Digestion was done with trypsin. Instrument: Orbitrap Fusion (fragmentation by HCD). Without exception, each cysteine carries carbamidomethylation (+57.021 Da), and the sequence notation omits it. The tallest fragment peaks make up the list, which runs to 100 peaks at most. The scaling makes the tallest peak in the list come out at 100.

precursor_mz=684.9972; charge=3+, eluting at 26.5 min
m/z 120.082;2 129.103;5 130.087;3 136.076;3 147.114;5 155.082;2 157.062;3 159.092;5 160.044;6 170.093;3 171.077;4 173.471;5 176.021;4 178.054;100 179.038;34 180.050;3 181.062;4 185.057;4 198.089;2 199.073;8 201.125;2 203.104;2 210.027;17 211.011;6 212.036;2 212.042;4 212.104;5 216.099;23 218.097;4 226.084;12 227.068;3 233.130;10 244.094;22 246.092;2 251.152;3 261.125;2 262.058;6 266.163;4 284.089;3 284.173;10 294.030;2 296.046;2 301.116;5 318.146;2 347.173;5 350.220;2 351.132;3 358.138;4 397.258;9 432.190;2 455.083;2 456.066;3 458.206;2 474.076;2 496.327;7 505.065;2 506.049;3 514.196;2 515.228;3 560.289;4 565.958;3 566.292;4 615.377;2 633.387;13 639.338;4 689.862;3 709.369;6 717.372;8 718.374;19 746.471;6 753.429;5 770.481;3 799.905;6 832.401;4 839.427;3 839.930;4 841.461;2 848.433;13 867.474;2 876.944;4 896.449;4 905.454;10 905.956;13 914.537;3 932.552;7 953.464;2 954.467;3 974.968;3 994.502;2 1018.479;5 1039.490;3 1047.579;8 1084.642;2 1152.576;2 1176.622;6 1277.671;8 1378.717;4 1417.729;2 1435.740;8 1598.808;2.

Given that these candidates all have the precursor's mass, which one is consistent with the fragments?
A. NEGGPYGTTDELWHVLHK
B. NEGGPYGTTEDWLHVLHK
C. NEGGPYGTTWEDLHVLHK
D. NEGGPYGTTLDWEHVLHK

B, NEGGPYGTTEDWLHVLHK. b and y ions with a match: 21 for A, 23 for B, 21 for C and 20 for D.

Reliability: 0.99
Explained peaks: 129.103 (y1-H2O), 130.087 (y1-NH3), 136.076 (immonium Y), 147.114 (y1), 155.082 (int GP), 159.092 (immonium W), 203.104 (int TT), 212.104 (int GGP), 216.099 (a2), 226.084 (b2-H2O), 227.068 (b2-NH3), 233.130 (int PY-CO), 244.094 (b2), 251.152 (int LH), 261.125 (int PY), 266.163 (y2-H2O), 284.089 (b3-NH3), 284.173 (y2), 301.116 (b3), 318.146 (int GPY), 350.220 (int LHV), 358.138 (b4), 397.258 (y3), 496.327 (y4), 633.387 (y5), 639.338 (y10^2), 689.862 (y11^2), 709.369 (y12-H2O^2), 718.374 (y12^2), 746.471 (y6), 799.905 (y13^2), 839.427 (y14-H2O^2), 839.930 (y14-H2O^2 isotope), 848.433 (y14^2), 876.944 (y15^2), 896.449 (y16-H2O^2), 905.454 (y16^2), 905.956 (y16^2 isotope), 932.552 (y7), 1047.579 (y8), 1176.622 (y9), 1277.671 (y10), 1378.717 (y11), 1417.729 (y12-H2O), 1435.740 (y12), 1598.808 (y13)